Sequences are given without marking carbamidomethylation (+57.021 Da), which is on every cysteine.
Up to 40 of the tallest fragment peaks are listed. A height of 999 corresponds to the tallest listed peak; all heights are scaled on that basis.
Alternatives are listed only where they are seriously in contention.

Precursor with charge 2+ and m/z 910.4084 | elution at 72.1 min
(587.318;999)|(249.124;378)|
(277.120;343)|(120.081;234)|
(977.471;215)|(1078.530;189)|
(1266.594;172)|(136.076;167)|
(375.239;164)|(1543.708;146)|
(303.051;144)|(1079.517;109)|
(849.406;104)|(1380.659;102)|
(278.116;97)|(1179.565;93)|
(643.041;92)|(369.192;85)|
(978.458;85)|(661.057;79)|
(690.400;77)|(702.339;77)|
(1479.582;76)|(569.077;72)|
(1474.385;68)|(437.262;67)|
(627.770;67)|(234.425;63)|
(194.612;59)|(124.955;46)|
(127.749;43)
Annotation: 375.239 y3 +RVT, 587.318 y5 +PD, 702.339 y6 +D, 849.406 y7 +F, 977.471 y9 +GA, 1078.530 y10 +T, 1179.565 y11 +T, 1266.594 y12 +S, 1380.659 y13 +N, 1543.708 y14 +Y, 277.120 b2 +FE, 249.124 a2, 278.116 internal-YN, 369.192 internal-PDR, 120.081 F immonium, 136.076 Y immonium
Peptide matches: {"FEYNSTTGAFDPDRVT": 0.99}
Mods: none | Intensity explained: 76% | Bonds covered: 10 of 15 | Neutral mass: 1818.802 Da | Specificity: one end was not made by the enzyme | Order not fixed by the main ion series: F1-E2, G8-A9, P12-D13, R14-T16

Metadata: The sample analysed here came from Arabidopsis thaliana. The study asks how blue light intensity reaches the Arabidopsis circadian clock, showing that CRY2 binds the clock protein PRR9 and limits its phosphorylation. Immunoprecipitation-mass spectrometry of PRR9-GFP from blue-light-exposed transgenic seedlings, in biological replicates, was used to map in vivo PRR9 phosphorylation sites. The peptides result from digestion with trypsin. Instrument: Orbitrap Fusion Lumos (fragmentation by HCD).